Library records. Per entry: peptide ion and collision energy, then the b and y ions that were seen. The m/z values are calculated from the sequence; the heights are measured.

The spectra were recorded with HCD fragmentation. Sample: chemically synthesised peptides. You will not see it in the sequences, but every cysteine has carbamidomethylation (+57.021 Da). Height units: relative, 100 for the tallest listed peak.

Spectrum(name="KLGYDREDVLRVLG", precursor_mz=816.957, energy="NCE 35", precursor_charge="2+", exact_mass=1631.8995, mz=[189.12, 242.19, 444.29, 489.24, 528.81, 538.77, 557.38, 577.30, 595.31, 656.45, 673.36, 696.37, 752.91, 771.47], abundance=[29, 19, 15, 22, 51, 12, 23, 22, 14, 100, 36, 10, 11, 21], ion=["y(2)", "b(2)", "y(4)", "b(8)^2+", "y(9)^2+", "b(9)^2+", "y(5)", "b(5)", "b(10)^2+", "y(6)", "b(11)^2+", "y(12)^2+", "y(13)^2+", "y(7)"])

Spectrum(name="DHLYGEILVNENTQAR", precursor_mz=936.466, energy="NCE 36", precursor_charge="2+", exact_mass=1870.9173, mz=[175.12, 253.09, 366.18, 589.31, 715.30, 931.46, 1044.54, 1157.63, 1343.69, 1506.75], abundance=[10, 100, 45, 7, 8, 9, 6, 7, 20, 18], ion=["y(1)", "b(2)", "b(3)", "y(5)", "b(6)", "y(8)", "y(9)", "y(10)", "y(12)", "y(13)"])

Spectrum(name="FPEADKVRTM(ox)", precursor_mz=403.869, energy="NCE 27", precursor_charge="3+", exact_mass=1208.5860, mz=[166.05, 245.13, 261.64, 267.10, 325.69, 374.17, 383.20, 418.72, 423.20, 445.21, 472.25, 483.24, 522.27, 531.77, 560.24, 650.37, 688.33, 765.39, 836.43, 965.47], abundance=[1, 1, 1, 2, 3, 1, 2, 8, 7, 1, 1, 18, 10, 100, 1, 5, 1, 4, 10, 4], ion=["y(1)", "b(2)", "y(4)^2+", "y(2)", "y(5)^2+", "b(3)", "y(6)^2+", "y(7)^2+", "y(3)", "b(4)", "b(8)^2+", "y(8)^2+", "y(4)", "y(9)^2+", "b(5)", "y(5)", "b(6)", "y(6)", "y(7)", "y(8)"])

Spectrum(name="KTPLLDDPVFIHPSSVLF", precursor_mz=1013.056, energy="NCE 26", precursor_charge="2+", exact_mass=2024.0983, mz=[230.15, 279.17, 440.29, 553.37, 649.36, 668.40, 688.88, 780.92, 783.42, 786.41, 824.44, 873.97, 898.49, 899.50, 930.52, 949.01, 979.55, 1046.57, 1126.61, 1239.70, 1242.69, 1357.72, 1376.76, 1472.74], abundance=[12, 3, 2, 6, 56, 20, 4, 8, 62, 33, 12, 39, 100, 35, 95, 22, 10, 9, 3, 16, 40, 9, 26, 7], ion=["b(2)", "y(2)", "b(4)", "b(5)", "y(6)", "b(6)", "b(12)^2+", "b(14)^2+", "b(7)", "y(7)", "b(15)^2+", "b(16)^2+", "y(16)^2+", "y(8)", "b(17)^2+", "y(17)^2+", "b(9)", "y(9)", "b(10)", "b(11)", "y(11)", "y(12)", "b(12)", "y(13)"])

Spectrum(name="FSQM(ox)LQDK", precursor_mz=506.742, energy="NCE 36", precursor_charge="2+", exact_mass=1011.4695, mz=[147.11, 235.11, 262.14, 390.20, 503.28, 510.20, 650.32, 778.38, 865.41], abundance=[50, 36, 100, 64, 70, 11, 59, 16, 54], ion=["y(1)", "b(2)", "y(2)", "y(3)", "y(4)", "b(4)", "y(5)", "y(6)", "y(7)"])

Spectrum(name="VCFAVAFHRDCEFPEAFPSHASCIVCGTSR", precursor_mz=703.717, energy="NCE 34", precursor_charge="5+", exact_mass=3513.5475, mz=[175.12, 260.11, 262.15, 290.63, 340.16, 363.20, 407.17, 420.22, 478.21, 498.22, 577.28, 580.25, 624.28, 625.95, 648.32, 667.80, 679.32, 716.33, 746.83, 771.33, 789.86, 792.40, 802.36, 820.36, 825.38, 855.05, 933.41, 938.43, 952.43, 968.93, 1039.47, 1042.46, 1110.50, 1134.50, 1431.65], abundance=[15, 33, 7, 9, 2, 5, 12, 40, 14, 3, 5, 100, 11, 3, 4, 4, 29, 19, 16, 5, 7, 3, 2, 18, 5, 3, 9, 5, 6, 7, 13, 3, 10, 3, 5], ion=["y(1)", "b(2)", "y(2)", "y(5)^2+", "y(6)^2+", "y(3)", "b(3)", "y(4)", "b(4)", "b(12)^3+", "b(5)", "y(5)", "y(11)^2+", "y(17)^3+", "b(6)", "y(12)^2+", "y(6)", "y(13)^2+", "b(12)^2+", "y(20)^3+", "y(14)^2+", "y(7)", "b(20)^3+", "b(13)^2+", "y(15)^2+", "b(22)^3+", "b(15)^2+", "y(17)^2+", "y(8)", "b(16)^2+", "y(9)", "b(17)^2+", "y(10)", "b(19)^2+", "y(13)"])

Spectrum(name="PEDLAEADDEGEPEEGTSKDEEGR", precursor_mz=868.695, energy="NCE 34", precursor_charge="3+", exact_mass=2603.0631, mz=[175.12, 181.10, 227.10, 232.14, 342.13, 361.18, 455.21, 489.73, 490.23, 526.25, 554.25, 605.25, 655.29, 667.30, 726.33, 733.35, 760.33, 820.38, 841.36, 921.43, 956.38, 975.40, 978.45, 1039.92, 1075.44, 1107.49, 1236.53, 1333.59, 1519.65], abundance=[10, 4, 47, 22, 100, 12, 23, 5, 29, 16, 8, 28, 14, 75, 6, 8, 14, 25, 5, 10, 7, 6, 49, 5, 8, 27, 13, 84, 9], ion=["y(1)", "y(3)^2+", "b(2)", "y(2)", "b(3)", "y(3)", "b(4)", "y(9)^2+", "y(4)", "b(5)", "y(10)^2+", "y(5)", "b(6)", "y(12)^2+", "b(7)", "y(6)", "y(14)^2+", "y(7)", "b(8)", "y(8)", "b(9)", "y(18)^2+", "y(9)", "y(19)^2+", "y(20)^2+", "y(10)", "y(11)", "y(12)", "y(14)"])

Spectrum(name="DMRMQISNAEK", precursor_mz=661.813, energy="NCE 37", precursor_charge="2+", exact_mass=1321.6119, mz=[147.11, 247.07, 276.16, 331.64, 347.19, 388.18, 403.18, 431.70, 461.24, 524.24, 534.22, 548.27, 604.30, 662.27, 775.36, 862.39, 920.45, 976.43, 1047.47, 1176.51], abundance=[100, 7, 21, 8, 20, 6, 17, 8, 8, 9, 19, 18, 24, 73, 33, 40, 7, 58, 29, 22], ion=["y(1)", "b(2)", "y(2)", "b(5)^2+", "y(3)", "b(6)^2+", "b(3)", "b(7)^2+", "y(4)", "b(9)^2+", "b(4)", "y(5)", "y(10)^2+", "b(5)", "b(6)", "b(7)", "y(8)", "b(8)", "b(9)", "b(10)"])

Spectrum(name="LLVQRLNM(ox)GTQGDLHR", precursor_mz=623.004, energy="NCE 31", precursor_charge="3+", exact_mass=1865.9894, mz=[175.12, 227.18, 299.16, 312.18, 326.24, 363.19, 419.27, 425.26, 492.79, 515.74, 540.29, 572.76, 597.31, 610.40, 707.35, 723.49, 725.37, 771.38, 820.92, 826.42, 877.46, 883.44, 1030.47, 1041.59, 1142.64], abundance=[12, 35, 1, 3, 3, 1, 1, 17, 2, 1, 3, 1, 27, 4, 11, 3, 23, 32, 100, 7, 25, 12, 1, 2, 2], ion=["y(1)", "b(2)", "y(5)^2+", "y(2)", "b(3)", "y(6)^2+", "b(7)^2+", "y(3)", "b(8)^2+", "y(9)^2+", "y(4)", "y(10)^2+", "y(5)", "b(5)", "y(12)^2+", "b(6)", "y(6)", "y(13)^2+", "y(14)^2+", "y(7)", "y(15)^2+", "y(8)", "y(9)", "b(9)", "b(10)"])